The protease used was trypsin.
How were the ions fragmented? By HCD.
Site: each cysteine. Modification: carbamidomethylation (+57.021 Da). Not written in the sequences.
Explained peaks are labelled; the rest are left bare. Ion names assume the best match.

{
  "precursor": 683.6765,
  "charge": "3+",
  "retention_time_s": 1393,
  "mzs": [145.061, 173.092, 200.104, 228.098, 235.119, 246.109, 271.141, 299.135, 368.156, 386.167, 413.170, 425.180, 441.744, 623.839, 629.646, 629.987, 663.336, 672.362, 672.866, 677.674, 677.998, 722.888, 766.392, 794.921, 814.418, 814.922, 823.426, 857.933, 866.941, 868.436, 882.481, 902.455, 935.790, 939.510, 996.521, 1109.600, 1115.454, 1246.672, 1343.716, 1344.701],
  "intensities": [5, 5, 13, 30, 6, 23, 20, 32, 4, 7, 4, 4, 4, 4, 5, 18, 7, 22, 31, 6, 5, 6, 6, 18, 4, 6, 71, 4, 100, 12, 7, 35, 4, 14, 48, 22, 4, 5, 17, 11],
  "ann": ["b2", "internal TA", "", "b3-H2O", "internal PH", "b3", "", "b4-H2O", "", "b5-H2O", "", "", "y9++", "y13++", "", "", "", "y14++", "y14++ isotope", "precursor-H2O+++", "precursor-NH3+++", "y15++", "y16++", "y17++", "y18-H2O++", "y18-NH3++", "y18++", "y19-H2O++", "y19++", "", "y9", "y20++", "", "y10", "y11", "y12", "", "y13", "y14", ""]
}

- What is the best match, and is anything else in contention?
  #1 SGTASGGSTPHLGGPGPGRPSSK | 99%

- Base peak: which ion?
  mz=866.941; ion=y19++; description=the last 19 residues (SGGSTPHLGGPGPGRPSSK), charge 2+

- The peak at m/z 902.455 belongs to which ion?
  The signal at m/z 902.455 corresponds to y20++, namely the last 20 residues (ASGGSTPHLGGPGPGRPSSK), charge 2+.

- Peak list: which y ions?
  y9, y10, y11, y12, y13, y14, y15, y16, y17, y18, y19 and y20.